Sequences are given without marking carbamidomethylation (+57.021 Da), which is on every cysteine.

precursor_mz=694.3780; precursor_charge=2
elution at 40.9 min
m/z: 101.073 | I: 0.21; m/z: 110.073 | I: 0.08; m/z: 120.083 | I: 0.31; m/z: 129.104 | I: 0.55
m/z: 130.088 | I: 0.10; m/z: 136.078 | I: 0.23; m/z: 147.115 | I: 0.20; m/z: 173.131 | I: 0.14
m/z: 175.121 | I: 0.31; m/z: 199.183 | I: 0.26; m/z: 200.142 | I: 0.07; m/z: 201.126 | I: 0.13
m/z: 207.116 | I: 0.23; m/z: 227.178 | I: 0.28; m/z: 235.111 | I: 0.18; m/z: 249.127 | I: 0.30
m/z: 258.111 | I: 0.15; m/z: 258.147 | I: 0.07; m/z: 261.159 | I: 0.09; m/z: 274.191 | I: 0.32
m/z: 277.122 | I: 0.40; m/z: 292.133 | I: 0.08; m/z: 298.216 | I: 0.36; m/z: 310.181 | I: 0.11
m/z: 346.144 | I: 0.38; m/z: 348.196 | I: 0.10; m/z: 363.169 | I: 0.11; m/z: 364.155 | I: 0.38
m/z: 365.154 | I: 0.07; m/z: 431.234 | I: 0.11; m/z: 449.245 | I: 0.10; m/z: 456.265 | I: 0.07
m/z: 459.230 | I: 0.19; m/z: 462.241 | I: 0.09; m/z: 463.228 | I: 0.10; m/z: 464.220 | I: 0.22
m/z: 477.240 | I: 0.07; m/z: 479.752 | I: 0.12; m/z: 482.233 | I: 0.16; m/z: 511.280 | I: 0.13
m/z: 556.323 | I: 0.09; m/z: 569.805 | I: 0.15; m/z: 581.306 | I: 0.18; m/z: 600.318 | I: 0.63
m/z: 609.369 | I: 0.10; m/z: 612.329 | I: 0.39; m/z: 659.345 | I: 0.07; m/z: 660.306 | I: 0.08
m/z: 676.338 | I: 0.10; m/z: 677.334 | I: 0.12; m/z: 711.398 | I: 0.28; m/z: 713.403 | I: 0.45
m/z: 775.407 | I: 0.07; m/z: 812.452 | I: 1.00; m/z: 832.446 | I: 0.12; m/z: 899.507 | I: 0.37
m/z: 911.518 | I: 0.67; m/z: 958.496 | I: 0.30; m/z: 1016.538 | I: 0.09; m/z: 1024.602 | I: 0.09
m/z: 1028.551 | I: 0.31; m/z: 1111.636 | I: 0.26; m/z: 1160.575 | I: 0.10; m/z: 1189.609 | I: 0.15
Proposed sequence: FESIVTVTAQHR - very strong, 99%
Precursor mass error: +11.4 ppm
Intensity explained: 42%
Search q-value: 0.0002
Organism: Carnobacterium maltaromaticum
Measured neutral mass: 1386.741 Da
Order taken from the database: F1-E2, A9-H11
Peak annotations: immonium Q (101.073) | immonium H (110.073) | immonium F (120.083) | y1+ (175.121) | a2+ (249.127) | b2+ (277.122) | b3-H2O+ (346.144) | b3+ (364.155) | a4+ (449.245) | y8++ (456.265) | b4-H2O+ (459.230) | b4+ (477.240) | y4+ (511.280) | y10++ (556.323) | y5+ (612.329) | b6-H2O+ (659.345) | y6+ (711.398) | y7+ (812.452) | y8+ (911.518) | y9+ (1024.602) | y10+ (1111.636)

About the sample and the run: Conditions of this sample: material: bacterial cells; medium: meat simulation medium; time: exponential growth phase. The sample was digested using trypsin. Data were collected with HCD fragmentation on Q Exactive HF-X.